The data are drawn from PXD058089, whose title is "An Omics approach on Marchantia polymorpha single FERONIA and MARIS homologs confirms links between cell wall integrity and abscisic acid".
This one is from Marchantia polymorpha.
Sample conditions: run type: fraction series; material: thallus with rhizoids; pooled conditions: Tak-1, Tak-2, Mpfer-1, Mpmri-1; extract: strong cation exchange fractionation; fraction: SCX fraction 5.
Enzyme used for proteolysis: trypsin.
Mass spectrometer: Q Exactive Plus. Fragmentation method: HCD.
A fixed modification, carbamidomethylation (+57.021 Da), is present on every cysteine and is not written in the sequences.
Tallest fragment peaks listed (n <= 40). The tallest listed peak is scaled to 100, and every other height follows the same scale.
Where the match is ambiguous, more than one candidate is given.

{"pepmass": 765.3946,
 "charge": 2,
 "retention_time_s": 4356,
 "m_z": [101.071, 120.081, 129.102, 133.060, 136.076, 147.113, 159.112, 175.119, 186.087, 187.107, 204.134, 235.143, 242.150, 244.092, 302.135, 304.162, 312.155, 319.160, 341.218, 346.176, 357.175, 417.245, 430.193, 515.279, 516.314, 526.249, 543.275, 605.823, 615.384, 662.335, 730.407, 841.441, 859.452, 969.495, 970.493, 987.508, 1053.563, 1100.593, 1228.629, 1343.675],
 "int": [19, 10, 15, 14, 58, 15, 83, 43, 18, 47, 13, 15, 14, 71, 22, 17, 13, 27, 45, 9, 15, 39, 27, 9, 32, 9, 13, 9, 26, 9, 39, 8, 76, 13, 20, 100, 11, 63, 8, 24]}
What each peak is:
- y1, 175.119
- y2, 304.162
- y3, 417.245
- y4, 516.314
- y5, 615.384
- y6, 730.407
- y7, 859.452
- y8, 987.508
- y9, 1100.593
- y11, 1343.675
- b2, 187.107
- b3, 302.135
- b4, 430.193
- b5, 543.275
- y7-H2O, 841.441
- y8-H2O, 969.495
- y10-H2O 2+, 605.823
- b5-NH3, 526.249
- a2, 159.112
- a5, 515.279
- internal QL, 242.150
- internal DQ, 244.092
- internal DQL, 357.175
- imm(Q), 101.071
First choice: SVDQLQEDVVLER
Confidence in the match: 99%
Alternative assignments: none found
Modifications: none; Theoretical neutral mass: 1528.7733 Da; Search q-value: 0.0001; Observed mass: 1528.775 Da